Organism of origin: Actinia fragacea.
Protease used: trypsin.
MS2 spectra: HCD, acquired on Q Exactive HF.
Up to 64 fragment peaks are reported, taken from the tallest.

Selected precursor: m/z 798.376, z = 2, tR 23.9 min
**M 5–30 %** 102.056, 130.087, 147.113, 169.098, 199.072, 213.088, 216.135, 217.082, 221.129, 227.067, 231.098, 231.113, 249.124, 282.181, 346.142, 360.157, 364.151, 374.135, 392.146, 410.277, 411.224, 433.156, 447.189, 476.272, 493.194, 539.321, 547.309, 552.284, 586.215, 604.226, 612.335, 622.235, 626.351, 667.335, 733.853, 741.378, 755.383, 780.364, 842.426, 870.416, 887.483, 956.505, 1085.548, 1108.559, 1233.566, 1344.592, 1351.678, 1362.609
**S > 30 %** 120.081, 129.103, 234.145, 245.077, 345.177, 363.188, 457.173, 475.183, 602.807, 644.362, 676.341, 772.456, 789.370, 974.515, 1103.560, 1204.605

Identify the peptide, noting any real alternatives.
#1 EDFTESDKPAIESK (99%)

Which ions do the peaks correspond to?
y1 147.113, y2 234.145, y3 363.188, y4 476.272, y5 547.309, y6 644.362, y7 772.456, y8 887.483, y9 974.515, y10 1103.560, y10 2+ 552.284, y11 1204.605, y11 2+ 602.807, y12 1351.678, y12 2+ 676.341, y13 2+ 733.853, b2 245.077, b3 392.146, b4 493.194, b5 622.235, b11 1233.566, b12 1362.609, y1-H2O 129.103, y1-NH3 130.087, y2-H2O 216.135, y3-H2O 345.177, y6-H2O 626.351, y9-H2O 956.505, y10-H2O 1085.548, y12-H2O 2+ 667.335, b2-H2O 227.067, b3-H2O 374.135, b4-H2O 475.183, b5-H2O 604.226, b12-H2O 1344.592, a1 102.056, a2 217.082, a3 364.151, p-H2O 2+ 789.370, int PA 169.098, int TE-H2O 213.088, int FT-CO 221.129, int TE 231.098, int FT-H2O 231.113, int FT 249.124, int PAI 282.181, int KPAI 410.277, int PAIE 411.224, int TESD 433.156, F immonium 120.081

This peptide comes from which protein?
Glutamic acid-rich protein-like (LOC116293607, A0A6P8HPD5, Actinia tenebrosa), residues 215 to 228.

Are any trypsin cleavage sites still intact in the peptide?
No missed cleavages.

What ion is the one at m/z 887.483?
m/z 887.483 is identified as y8, representing the last 8 residues (DKPAIESK), charge 1+.

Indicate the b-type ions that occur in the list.
b2, b3, b4, b5, b11 and b12.